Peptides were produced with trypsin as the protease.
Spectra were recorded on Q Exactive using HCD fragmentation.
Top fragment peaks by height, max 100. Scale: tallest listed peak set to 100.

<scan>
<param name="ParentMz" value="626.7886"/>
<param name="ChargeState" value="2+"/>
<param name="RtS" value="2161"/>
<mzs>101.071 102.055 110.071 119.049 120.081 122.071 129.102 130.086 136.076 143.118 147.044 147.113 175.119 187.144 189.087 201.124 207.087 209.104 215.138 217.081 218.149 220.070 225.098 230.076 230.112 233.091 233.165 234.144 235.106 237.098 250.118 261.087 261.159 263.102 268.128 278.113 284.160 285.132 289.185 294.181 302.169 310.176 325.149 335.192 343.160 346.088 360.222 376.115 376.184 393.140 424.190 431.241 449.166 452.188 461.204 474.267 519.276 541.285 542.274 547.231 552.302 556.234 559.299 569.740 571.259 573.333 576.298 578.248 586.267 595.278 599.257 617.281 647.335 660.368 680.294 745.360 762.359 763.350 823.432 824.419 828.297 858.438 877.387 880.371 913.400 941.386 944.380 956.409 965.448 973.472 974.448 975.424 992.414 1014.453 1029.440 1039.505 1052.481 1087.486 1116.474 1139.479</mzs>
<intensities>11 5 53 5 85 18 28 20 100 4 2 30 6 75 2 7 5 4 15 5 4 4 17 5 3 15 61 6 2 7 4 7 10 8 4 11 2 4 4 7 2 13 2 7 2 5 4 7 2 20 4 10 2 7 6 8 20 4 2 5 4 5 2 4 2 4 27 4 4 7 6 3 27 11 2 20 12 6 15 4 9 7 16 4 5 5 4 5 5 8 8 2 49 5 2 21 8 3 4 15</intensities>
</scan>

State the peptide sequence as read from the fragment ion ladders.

Converting the precursor at m/z 626.7886 (2+) to neutral mass gives 1251.563 Da.

y ions in order from the C-terminus, measured from water plus a proton (19.018):
y1 147.113: +128.095 = K
y2 234.144: +87.031 = S
y3 335.192: +101.048 = T
y5 519.276: +184.084 = perhaps P + S (order unknown)
y6 576.298: +57.022 = G
y7 647.335: +71.037 = A
y8 762.359: +115.024 = D
y9 877.387: +115.028 = D
y10 992.414: +115.027 = D
y11 1139.479: +147.065 = F
Subtracting the last y ion from MH+: 113.09 = L/I

Here is the b series, read from the N-terminus and starting from a proton (1.007):
b2 261.159: +260.152 = perhaps F + L/I (order unknown)
b3 376.184: +115.025 = D

What the steps support is LFDDDAG[184.084]TSK; they leave the rest open. Each L may be isoleucine.

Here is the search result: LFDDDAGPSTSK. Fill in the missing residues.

The gap of 184.084 is PS, calculated 184.085.
Total: 1251.562 Da calculated, 1251.563 Da from the precursor.

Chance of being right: 99%
Labelled peaks: 120.081 -> immonium F; 233.165 -> a2; 992.414 -> y10; 147.113 -> y1; 129.102 -> y1-H2O; 576.298 -> y6; 647.335 -> y7; 130.086 -> y1-NH3; 519.276 -> y5; 877.387 -> y9; 1139.479 -> y11; 762.359 -> y8; 261.159 -> b2; 335.192 -> y3; 234.144 -> y2; 346.088 -> internal-DDD; 343.160 -> internal-GPST; 376.184 -> b3